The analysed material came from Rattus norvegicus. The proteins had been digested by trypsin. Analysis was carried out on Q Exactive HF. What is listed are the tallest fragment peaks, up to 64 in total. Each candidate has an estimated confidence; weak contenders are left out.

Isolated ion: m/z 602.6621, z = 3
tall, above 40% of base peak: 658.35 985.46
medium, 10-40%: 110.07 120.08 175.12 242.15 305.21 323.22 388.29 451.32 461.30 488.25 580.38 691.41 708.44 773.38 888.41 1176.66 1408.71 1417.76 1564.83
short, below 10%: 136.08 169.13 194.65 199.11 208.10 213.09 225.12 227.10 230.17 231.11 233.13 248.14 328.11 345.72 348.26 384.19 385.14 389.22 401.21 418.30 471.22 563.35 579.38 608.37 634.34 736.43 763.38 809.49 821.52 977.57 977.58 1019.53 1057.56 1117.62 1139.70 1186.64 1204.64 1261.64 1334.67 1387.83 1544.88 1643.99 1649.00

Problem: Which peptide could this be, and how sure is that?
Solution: {"IQFK[TMTpro]PDDGISPER": "99%"}

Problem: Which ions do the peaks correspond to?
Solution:
120.08,immonium F
175.12,y1
199.11,internal PE-CO
213.09,internal PD
225.12,b2-NH3
227.10,internal PE
242.15,b2
305.21,cleaved tag
328.11,internal PDD
384.19,y3-NH3
385.14,internal PDDG
389.22,b3
401.21,y3
471.22,y4-NH3
488.25,y4
580.38,internal FK[TMTpro]
658.35,y6
708.44,internal QFK[TMTpro]
773.38,y7
821.52,b4
888.41,y8
985.46,y9
1417.76,y10
1564.83,y11

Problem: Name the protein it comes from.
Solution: Far upstream element binding protein 3 (Fubp3, G3V829), residues 287 to 299.

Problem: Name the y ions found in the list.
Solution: y1, y3, y4, y6, y7, y8, y9, y10 and y11.

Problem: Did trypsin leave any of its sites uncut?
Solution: Count: 0.

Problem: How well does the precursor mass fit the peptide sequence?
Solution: The expected m/z is 602.6621, making the error 0.0 ppm.